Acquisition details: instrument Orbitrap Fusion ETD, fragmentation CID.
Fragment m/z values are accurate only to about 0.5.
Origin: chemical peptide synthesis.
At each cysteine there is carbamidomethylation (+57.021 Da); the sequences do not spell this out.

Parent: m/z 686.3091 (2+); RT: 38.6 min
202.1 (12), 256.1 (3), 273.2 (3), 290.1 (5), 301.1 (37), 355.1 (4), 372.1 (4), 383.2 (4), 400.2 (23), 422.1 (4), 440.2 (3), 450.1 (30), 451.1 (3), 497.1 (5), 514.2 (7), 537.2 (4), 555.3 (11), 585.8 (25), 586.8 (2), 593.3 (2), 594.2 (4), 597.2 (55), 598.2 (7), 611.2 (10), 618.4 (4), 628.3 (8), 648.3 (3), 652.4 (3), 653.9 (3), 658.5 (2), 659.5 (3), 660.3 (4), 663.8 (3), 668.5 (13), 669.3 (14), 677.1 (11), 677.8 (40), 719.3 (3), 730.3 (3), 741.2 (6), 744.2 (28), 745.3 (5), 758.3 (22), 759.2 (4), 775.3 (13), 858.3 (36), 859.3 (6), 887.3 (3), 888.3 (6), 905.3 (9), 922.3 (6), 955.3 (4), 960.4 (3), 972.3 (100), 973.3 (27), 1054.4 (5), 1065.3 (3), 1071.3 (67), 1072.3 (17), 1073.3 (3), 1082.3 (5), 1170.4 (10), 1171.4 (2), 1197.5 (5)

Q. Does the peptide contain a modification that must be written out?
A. No, there is none to report.

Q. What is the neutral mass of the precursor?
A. 1370.604 Da [(m/z − 1.00728) × 2].

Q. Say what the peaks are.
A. y2 (290.1) | y3 (450.1) | y4 (597.2) | y5 (744.2) | y6 (858.3) | y7 (972.3) | y8 (1071.3) | y9 (1170.4) | y9++ (585.8) | b2 (202.1) | b3 (301.1) | b4 (400.2) | b5 (514.2) | b6 (628.3) | b7 (775.3) | b8 (922.3) | b9 (1082.3) | b10 (1197.5) | y7-NH3 (955.3) | b4-NH3 (383.2) | b5-NH3 (497.1) | b6-NH3 (611.2) | b7-NH3 (758.3) | b8-NH3 (905.3) | b9-NH3 (1065.3) | a4 (372.1) | prec-H2O++ (677.1) | y3 iso1 (451.1) | y4 iso1 (598.2) | y5 iso1 (745.3) | b7-NH3 iso1 (759.2) | y6 iso1 (859.3) | y7 iso1 (973.3) | y8 iso1 (1072.3) | y9 iso1 (1171.4)

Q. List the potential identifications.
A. SNVVNNFFCDR (99%)

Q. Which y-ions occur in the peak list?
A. y2, y3, y4, y5, y6, y7, y8 and y9.

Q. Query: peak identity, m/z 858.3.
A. You are looking at y6 at m/z 858.3, which corresponds to the last 6 residues (NFFCDR), charge 1+.

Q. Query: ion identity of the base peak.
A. m/z 972.3 is assigned as y7, that is, the last 7 residues (NNFFCDR), charge 1+.

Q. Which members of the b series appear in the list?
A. b2, b3, b4, b5, b6, b7, b8, b9 and b10.